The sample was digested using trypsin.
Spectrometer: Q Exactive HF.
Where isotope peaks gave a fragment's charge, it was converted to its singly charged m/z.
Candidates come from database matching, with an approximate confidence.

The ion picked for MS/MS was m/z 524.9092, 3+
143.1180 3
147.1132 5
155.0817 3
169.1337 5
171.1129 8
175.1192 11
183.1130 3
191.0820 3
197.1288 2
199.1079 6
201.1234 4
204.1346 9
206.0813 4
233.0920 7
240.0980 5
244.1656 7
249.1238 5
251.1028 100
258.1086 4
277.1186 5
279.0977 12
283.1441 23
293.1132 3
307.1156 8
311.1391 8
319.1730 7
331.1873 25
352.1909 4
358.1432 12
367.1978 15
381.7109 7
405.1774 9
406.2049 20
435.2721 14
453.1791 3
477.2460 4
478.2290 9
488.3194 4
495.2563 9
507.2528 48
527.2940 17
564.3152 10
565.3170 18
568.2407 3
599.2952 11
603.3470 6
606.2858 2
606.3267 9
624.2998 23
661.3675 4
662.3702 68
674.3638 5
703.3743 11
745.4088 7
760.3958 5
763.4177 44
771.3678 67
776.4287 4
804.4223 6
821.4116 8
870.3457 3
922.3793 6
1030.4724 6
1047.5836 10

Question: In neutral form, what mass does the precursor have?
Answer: Subtract 1.00728 from the m/z and multiply the result by 3: 1571.706 Da.

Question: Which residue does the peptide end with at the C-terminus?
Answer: Arginine (R)

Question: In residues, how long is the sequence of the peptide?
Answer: A total of 14 residues.

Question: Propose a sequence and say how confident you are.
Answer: FYEQMNGPVTSGSR (confidence 99%)

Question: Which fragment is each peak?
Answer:
175.1192 y1
319.1730 y3
406.2049 y4
507.2528 y5
606.3267 y6
703.3743 y7
352.1909 y7++
760.3958 y8
311.1391 b2
568.2407 b4
870.3457 b7
283.1441 a2

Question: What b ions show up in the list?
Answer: b2, b4 and b7.

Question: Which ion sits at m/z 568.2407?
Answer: m/z 568.2407 is identified as b4, representing the first 4 residues (FYEQ), charge 1+.

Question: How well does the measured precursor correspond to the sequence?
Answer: +1.2 ppm, based on a calculated m/z of 524.9086.